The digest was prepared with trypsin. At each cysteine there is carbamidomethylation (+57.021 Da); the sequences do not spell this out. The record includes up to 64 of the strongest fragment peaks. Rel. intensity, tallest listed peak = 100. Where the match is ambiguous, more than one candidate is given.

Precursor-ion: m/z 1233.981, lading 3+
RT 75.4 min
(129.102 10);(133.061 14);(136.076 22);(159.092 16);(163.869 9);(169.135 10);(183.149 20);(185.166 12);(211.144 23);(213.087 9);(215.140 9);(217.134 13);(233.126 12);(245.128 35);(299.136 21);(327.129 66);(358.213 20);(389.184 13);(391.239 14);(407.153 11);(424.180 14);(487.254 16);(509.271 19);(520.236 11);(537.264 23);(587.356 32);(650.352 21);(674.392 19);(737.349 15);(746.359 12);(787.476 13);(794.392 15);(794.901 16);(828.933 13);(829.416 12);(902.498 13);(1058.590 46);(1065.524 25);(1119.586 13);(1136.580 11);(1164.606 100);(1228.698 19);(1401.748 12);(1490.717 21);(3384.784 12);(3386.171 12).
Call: unknown